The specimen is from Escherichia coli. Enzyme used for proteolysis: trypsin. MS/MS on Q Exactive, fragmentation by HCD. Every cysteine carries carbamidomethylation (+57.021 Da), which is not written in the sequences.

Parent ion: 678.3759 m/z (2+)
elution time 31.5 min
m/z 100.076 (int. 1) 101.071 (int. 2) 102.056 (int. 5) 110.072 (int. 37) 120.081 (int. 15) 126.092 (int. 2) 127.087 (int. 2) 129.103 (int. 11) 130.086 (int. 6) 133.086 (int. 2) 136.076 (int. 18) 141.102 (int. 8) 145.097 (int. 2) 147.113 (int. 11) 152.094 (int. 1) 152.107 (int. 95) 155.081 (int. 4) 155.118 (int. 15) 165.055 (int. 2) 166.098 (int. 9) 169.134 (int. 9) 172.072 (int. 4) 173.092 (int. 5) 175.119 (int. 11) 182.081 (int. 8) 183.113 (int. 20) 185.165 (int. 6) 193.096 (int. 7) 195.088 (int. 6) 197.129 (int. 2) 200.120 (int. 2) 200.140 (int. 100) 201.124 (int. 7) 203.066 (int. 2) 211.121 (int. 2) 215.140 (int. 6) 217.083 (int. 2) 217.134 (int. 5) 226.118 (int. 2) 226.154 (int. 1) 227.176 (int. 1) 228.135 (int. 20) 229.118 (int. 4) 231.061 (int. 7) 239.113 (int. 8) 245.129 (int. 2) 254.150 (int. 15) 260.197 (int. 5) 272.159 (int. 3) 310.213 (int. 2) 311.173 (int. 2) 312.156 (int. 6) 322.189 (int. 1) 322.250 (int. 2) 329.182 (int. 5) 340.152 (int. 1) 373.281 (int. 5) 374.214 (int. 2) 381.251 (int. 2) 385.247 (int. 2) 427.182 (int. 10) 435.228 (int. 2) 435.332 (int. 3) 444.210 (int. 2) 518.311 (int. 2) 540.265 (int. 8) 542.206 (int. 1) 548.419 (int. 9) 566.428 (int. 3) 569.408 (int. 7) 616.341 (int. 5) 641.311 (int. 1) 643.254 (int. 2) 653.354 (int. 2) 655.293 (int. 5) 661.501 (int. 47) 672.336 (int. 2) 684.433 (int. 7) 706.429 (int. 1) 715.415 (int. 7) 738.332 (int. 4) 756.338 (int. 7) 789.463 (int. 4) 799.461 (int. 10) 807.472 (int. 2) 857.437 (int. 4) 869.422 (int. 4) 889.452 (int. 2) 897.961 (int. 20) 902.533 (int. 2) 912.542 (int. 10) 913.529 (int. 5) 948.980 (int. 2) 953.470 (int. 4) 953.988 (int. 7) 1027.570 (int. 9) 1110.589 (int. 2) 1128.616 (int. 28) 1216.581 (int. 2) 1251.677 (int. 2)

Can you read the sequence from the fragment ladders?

Precursor at m/z 678.3759 and 2+, hence neutral mass 1354.737 Da.

y fragments, read from the C-terminus, starting with one water and one proton (19.018):
y1 147.113: +128.095 = K
y2 260.197: +113.084 = L/I
y3 373.281: +113.084 = L/I
y 569.408: +196.127 = tentatively P + V, order unknown
y 684.433: +115.025 = D
y 799.461: +115.028 = D
y 912.542: +113.081 = L/I
y 1027.570: +115.028 = D
y 1128.616: +101.046 = T
Delta (MH+ - last y): 227.13 = tentatively A + R, or L/I + N, or Q + V, order unknown

Stepping through the b ions from the N-terminus, beginning from a proton (1.007):
b2 228.135: +227.128 = tentatively A + R, or L/I + N, or Q + V, order unknown
b3 329.182: +101.047 = T
b4 444.210: +115.028 = D

Partial sequence: [gap 227.128]TDLDD[gap 196.127]LLK. Leu and Ile weigh the same, so both are written L.

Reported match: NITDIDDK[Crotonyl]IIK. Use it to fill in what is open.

The gap of 227.128 is NI, calculated 227.127.
The gap of 196.127 is K[Crotonyl], calculated 196.121.
The whole peptide comes to 1354.734 Da, against 1354.737 measured.

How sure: very strong
Annotated peaks:
147.113,y1
260.197,y2
373.281,y3
569.408,y4
684.433,y5
799.461,y6
912.542,y7
1027.570,y8
1128.616,y9
228.135,b2
329.182,b3
444.210,b4
129.103,y1-H2O
130.086,y1-NH3
311.173,b3-H2O
312.156,b3-NH3
427.182,b4-NH3
540.265,b5-NH3
655.293,b6-NH3
200.140,a2